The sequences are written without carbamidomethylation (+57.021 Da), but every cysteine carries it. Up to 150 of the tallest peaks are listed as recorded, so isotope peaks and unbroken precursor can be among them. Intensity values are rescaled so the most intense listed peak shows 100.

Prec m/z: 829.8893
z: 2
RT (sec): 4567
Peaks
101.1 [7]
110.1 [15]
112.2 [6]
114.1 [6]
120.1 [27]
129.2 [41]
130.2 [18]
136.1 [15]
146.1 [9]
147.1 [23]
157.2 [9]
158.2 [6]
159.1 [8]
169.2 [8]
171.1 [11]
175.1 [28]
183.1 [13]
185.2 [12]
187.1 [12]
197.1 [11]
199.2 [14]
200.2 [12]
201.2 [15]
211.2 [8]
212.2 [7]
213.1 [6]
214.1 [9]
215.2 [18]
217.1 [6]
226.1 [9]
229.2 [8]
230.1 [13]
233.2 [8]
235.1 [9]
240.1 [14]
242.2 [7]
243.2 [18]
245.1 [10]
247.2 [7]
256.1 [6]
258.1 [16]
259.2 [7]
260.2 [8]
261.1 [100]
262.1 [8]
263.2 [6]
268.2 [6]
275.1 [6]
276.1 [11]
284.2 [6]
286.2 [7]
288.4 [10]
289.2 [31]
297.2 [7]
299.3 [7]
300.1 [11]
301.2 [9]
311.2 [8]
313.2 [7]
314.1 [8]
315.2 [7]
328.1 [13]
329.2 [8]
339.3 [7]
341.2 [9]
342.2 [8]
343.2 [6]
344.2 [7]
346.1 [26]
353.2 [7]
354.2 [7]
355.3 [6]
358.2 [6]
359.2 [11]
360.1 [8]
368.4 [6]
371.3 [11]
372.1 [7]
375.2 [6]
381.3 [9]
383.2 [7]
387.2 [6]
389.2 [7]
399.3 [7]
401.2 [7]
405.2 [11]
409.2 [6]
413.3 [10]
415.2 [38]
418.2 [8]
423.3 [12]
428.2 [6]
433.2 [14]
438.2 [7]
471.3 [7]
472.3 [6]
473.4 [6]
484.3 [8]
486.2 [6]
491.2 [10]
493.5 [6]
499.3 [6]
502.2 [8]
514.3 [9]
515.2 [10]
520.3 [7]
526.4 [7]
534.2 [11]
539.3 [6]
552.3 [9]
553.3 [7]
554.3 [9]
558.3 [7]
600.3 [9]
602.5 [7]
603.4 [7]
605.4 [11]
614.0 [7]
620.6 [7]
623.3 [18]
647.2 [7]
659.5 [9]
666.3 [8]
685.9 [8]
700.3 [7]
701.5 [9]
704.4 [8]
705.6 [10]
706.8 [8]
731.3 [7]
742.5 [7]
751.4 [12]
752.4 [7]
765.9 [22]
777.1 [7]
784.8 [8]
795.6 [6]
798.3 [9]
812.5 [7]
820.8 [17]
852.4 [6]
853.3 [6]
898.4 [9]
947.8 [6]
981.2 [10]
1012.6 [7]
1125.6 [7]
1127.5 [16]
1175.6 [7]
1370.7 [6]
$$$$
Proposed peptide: [Delta:H(2)C(2)]-DFGSVDNFKAEFEK
Reliability: good, 90%
Calculated monoisotopic mass: 1657.7624 Da
Order taken from the database: D1-F2
Fragment assignments: a1+ 114.1; Imm-F 120.1; y1-H2O+ 129.2; y1+ 147.1; a2+ 261.1; y2+ 276.1; b2+ 289.2; b3-H2O+ 328.1; b3+ 346.1; a4+ 405.2; b4-H2O+ 415.2; y3+ 423.3; b4+ 433.2; b5-H2O+ 514.3; y4+ 552.3; y5+ 623.3; b6+ 647.2; y6+ 751.4; y6+ 13C 752.4; precursor-H2O++ 820.8; y7+ 898.4; y8+ 1012.6; y9+ 1127.5; y12+ 1370.7

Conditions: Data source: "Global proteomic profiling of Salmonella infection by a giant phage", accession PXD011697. Sample details: organism: Salmonella enterica serovar Typhimurium; material: cells; medium: M9CA medium with glucose. Proteolytic enzyme: trypsin. These spectra were measured on Orbitrap Fusion Lumos. Fragment tolerance: 0.5 m/z.